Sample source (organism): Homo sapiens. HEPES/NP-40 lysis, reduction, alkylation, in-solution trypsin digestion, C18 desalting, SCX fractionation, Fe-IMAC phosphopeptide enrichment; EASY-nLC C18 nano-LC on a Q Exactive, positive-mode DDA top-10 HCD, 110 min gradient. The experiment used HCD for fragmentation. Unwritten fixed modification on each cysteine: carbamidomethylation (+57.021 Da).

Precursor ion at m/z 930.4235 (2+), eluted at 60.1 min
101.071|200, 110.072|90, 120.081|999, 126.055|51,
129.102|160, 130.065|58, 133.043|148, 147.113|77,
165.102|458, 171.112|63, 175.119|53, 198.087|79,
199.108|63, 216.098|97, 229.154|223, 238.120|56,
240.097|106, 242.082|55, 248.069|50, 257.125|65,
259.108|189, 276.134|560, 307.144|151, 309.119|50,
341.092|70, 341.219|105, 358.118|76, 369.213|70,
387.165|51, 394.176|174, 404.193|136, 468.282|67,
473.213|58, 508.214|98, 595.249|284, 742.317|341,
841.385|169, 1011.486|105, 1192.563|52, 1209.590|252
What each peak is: 147.113: y1; 307.144: y2; 394.176: y3; 508.214: y4; 595.249: y5; 742.317: y6; 841.385: y7; 1011.486: y9; 1209.590: y11; 276.134: b2; 404.193: b3; 129.102: y1-H2O; 1192.563: y11-NH3; 259.108: b2-NH3; 387.165: b3-NH3; 473.213: b4-H2O; 171.112: int. GL; 198.087: int. QS-H2O; 199.108: int. PT; 216.098: int. QS; 248.069: int. SC; 257.125: int. QQ; 369.213: int. PTGL; 468.282: int. PTGLV; 101.071: imm. Q; 120.081: imm. F; 133.043: imm. C(cam)
Interpretation: FQQSCPTGLVFSNSCK - 99%
PTMs: only the fixed ones
Chemical formula: C79H122N22O26S2
Precursor error: -0.9 ppm
Backbone bonds with an ion: 11 of 15
Source protein: Chitotriosidase-1 (CHIT1, Q13231)
Order not shown by the fragments: F1-Q2, S4-C5, P6-T7, G8-L9